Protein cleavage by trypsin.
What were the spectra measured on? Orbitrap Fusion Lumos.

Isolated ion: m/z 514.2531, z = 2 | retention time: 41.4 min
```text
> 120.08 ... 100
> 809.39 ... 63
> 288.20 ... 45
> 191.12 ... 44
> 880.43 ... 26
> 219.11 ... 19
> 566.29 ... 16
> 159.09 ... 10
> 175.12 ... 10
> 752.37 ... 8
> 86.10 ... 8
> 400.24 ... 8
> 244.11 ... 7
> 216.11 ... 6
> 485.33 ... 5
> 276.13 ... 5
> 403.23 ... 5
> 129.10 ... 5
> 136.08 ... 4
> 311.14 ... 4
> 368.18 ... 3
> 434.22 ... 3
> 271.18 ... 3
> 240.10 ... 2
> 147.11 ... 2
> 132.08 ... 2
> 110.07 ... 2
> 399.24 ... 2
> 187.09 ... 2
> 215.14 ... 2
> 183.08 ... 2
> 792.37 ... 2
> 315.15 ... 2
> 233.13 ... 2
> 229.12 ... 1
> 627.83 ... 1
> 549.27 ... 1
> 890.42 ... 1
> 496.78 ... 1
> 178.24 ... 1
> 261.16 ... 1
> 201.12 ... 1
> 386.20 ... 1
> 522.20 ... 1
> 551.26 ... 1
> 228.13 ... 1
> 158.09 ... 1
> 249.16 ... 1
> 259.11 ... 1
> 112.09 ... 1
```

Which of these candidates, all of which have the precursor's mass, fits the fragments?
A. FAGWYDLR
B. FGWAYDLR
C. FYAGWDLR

A, namely FAGWYDLR. Matched b and y ions by option: 9 for A, 5 for B and 5 for C.

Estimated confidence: 0.99
Ions assigned: 175.12 -> y1 | 288.20 -> y2 | 403.23 -> y3 | 566.29 -> y4 | 752.37 -> y5 | 809.39 -> y6 | 880.43 -> y7 | 219.11 -> b2 | 276.13 -> b3 | 158.09 -> y1-NH3 | 271.18 -> y2-NH3 | 386.20 -> y3-NH3 | 549.27 -> y4-NH3 | 368.18 -> y5-NH3^2+ | 792.37 -> y6-NH3 | 191.12 -> a2 | 201.12 -> internal DL-CO | 216.11 -> internal GW-CO | 229.12 -> internal DL | 244.11 -> internal GW | 315.15 -> internal AGW | 522.20 -> internal GWYD | 86.10 -> imm L/I | 112.09 -> imm R-NH3 | 120.08 -> imm F | 136.08 -> imm Y | 159.09 -> imm W